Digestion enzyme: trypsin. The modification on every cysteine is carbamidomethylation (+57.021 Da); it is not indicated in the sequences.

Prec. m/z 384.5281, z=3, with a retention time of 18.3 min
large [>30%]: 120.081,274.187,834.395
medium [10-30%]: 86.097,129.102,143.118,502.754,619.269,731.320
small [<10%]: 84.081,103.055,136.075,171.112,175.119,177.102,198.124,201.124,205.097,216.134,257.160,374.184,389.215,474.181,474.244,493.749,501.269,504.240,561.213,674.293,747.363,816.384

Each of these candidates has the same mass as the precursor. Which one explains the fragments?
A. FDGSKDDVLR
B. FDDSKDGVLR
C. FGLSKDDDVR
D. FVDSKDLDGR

Candidate C. Totals of matched b and y ions: 2 for A, 2 for B, 11 for C and 2 for D.

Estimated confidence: 99%
Assigned peaks:
imm. K-17: 84.081
imm. L/I: 86.097
imm. F: 120.081
internal GL-28: 143.118
internal GL: 171.112
y1: 175.119
a2: 177.102
internal SK-18: 198.124
internal LS: 201.124
b2: 205.097
internal SK: 216.134
y2-17: 257.160
y2: 274.187
y6^2: 374.184
y3: 389.215
internal KDDD: 474.181
y8^2: 474.244
y9-18^2: 493.749
y9^2: 502.754
y4: 504.240
y5: 619.269
y6: 747.363
y7-18: 816.384
y7: 834.395